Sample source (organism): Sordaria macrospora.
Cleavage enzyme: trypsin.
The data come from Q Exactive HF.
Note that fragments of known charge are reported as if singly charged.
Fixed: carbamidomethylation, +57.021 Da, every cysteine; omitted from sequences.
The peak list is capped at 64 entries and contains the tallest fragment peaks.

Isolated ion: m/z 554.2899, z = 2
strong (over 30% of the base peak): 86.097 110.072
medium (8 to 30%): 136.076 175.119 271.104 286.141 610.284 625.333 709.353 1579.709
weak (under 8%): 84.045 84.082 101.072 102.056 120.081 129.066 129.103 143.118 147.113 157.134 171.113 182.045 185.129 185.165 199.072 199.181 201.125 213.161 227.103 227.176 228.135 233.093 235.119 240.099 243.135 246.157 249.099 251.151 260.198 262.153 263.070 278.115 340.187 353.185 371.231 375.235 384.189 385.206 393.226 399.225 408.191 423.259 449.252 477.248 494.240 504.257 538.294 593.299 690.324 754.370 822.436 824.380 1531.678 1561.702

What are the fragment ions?
| m/z | ion |
|---|---|
| 271.10 | y2+ |
| 384.19 | y3+ |
| 610.28 | y5+ |
| 709.35 | y6+ |
| 822.44 | y7+ |
| 286.14 | b3+ |
| 399.23 | b4+ |
| 371.23 | a4+ |
| 185.17 | internal-IV-CO |
| 199.18 | internal-II-CO |
| 213.16 | internal-IV |
| 227.10 | internal-PE |
| 227.18 | internal-II |
| 243.14 | internal-EL |
| 251.15 | internal-LH |
| 340.19 | internal-PEL |
| 477.25 | internal-PELH |
| 84.05 | Imm-E-H2O |
| 86.10 | Imm-L/I |
| 102.06 | Imm-E |
| 110.07 | Imm-H |

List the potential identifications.
GDIIVPELHD
P(correct): 0.98
Also possible: n/a

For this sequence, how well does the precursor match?
The error is +4.0 ppm, given a calculated m/z of 554.2877.

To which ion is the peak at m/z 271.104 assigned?
m/z 271.104: y2+, the last 2 residues (HD), charge 1+.